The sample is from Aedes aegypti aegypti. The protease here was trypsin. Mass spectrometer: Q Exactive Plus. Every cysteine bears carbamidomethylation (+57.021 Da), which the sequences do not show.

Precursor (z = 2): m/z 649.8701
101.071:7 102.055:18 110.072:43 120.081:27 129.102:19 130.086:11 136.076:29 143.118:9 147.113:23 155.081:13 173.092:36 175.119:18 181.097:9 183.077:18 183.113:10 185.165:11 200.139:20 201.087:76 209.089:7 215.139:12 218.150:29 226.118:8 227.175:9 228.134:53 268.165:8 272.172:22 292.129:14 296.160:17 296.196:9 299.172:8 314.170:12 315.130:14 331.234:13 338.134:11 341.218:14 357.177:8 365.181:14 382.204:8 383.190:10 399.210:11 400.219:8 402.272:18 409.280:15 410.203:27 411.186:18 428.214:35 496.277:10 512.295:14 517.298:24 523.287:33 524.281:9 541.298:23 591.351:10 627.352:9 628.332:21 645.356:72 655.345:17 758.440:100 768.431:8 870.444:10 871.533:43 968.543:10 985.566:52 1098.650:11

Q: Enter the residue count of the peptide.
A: 12 residues in total.

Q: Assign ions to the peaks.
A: 147.113 y1, 218.150 y2, 331.234 y3, 402.272 y4, 517.298 y5, 645.356 y6, 758.440 y7, 985.566 y9, 1098.650 y10, 201.087 b2, 314.170 b3, 428.214 b4, 541.298 b5, 129.102 y1-H2O, 130.086 y1-NH3, 200.139 y2-H2O, 628.332 y6-NH3, 968.543 y9-NH3, 183.077 b2-H2O, 296.160 b3-H2O, 410.203 b4-H2O, 411.186 b4-NH3, 523.287 b5-H2O, 102.055 a1, 173.092 a2, 400.219 a4, 227.175 LI internal, 228.134 LN internal, 299.172 ALN internal, 315.130 QDA internal, 341.218 LNL internal, 357.177 IQD internal, 101.071 immonium Q

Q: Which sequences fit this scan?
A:
1) EALNLIQDAIAK: 99%

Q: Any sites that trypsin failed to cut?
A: No site was missed.

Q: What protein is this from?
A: Enolase (5571664, A0A6I8U719), residues 231 to 242 (shared; other genes: 2).